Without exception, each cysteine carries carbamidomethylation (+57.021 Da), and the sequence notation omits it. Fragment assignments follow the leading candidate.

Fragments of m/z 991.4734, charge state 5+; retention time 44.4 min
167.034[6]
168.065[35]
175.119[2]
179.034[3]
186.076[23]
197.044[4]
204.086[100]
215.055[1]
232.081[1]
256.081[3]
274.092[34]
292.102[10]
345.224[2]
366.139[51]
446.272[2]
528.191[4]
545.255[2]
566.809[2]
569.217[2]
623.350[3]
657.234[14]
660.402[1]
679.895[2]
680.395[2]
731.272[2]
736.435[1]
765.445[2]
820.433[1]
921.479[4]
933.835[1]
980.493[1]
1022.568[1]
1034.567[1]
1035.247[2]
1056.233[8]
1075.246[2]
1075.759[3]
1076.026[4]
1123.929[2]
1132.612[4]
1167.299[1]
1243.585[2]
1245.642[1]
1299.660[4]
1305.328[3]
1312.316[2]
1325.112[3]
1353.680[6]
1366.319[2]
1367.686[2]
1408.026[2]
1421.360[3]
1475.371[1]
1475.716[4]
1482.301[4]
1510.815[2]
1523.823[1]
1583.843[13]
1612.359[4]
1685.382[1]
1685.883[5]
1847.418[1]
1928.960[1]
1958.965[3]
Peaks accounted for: 175.119 y1 +R, 345.224 y3 +GL, 446.272 y4 +T, 660.402 y6 +TL, 820.433 y7 +C, 921.479 y8 +T, 1034.567 y9 +L, 1132.612 b10, 566.809 b10(2+), 623.350 b11(2+) +L, 679.895 b12(2+) +L, 736.435 b13(2+) +L, 1475.716 y14-NH3, 168.065 ox HexNAc-2H2O, 186.076 ox HexNAc-H2O, 204.086 ox HexNAc, 366.139 ox HexHexNAc, 528.191 ox Hex2HexNAc, 1056.233 Y1(3+), 1123.929 Y2(3+), 1482.301 Y0(2+), 1583.843 Y1(2+), 1685.382 Y2(2+), 680.395 b12(2+) 13C, 1685.883 Y2(2+) 13C
Ranked matches:
#1 LSLHRPALEDLLLGSEANLTCTLTGLR carrying about 1988 Da of N-glycan of unsettled composition, taking the precursor as the M+2 isotope peak: fairly high, 90%

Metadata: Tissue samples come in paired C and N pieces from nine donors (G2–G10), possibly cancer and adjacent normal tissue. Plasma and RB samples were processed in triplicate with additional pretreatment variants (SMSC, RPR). Sample details: material: plasma. Proteins were proteolysed with trypsin. The data were collected using HCD fragmentation.